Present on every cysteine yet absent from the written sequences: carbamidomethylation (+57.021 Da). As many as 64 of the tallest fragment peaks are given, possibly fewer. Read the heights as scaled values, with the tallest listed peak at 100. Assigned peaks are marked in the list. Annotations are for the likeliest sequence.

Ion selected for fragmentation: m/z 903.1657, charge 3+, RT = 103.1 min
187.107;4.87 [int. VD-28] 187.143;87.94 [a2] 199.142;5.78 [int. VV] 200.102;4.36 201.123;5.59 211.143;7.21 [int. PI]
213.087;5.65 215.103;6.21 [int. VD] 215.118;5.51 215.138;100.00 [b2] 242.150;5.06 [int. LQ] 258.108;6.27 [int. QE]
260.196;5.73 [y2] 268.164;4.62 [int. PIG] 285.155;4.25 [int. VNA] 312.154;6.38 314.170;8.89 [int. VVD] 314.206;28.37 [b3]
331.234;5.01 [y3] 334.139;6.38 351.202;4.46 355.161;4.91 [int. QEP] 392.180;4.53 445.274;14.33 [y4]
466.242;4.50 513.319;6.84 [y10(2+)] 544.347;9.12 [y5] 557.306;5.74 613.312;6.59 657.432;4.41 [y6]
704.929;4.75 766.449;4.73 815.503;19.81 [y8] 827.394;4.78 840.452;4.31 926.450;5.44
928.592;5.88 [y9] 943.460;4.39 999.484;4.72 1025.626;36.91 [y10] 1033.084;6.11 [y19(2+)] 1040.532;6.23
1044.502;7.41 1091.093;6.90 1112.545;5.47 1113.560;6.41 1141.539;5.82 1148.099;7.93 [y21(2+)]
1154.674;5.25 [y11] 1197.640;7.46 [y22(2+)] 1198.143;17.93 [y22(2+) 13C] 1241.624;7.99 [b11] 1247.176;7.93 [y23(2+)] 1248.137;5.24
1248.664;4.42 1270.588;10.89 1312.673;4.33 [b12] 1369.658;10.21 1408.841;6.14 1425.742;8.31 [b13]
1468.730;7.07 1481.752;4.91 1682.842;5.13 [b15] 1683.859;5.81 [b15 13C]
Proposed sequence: TLVVDDAEIREALQEPIGTIVNAIK (confidence 99%)
Mods: none; Precursor error: -1.9 ppm; Bond coverage: 16 of 24; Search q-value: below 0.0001; Protein match: Cell shape-determining protein MreB (mreB, A0A0K2G8L5); Organism: Nitrospira moscoviensis; Measured neutral mass: 2706.475 Da

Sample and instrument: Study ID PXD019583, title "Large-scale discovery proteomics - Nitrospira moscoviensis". The material is from Nitrospira moscoviensis. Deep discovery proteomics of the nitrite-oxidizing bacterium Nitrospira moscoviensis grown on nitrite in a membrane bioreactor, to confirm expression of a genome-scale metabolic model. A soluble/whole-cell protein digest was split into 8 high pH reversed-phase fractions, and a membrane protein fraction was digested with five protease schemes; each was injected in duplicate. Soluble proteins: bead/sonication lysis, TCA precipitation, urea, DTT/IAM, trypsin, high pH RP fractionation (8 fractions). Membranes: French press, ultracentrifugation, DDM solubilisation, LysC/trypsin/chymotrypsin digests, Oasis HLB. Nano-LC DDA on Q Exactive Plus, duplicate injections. Sample conditions: run type: fraction series; strain: M-1; genome: NZ_CP011801.1; material: cells; medium: NOB mineral salts medium with nitrite; setting: membrane bioreactor, steady state; extract: soluble protein fraction, high pH reversed-phase fractionated; fraction: high pH fraction 6. Digested with trypsin.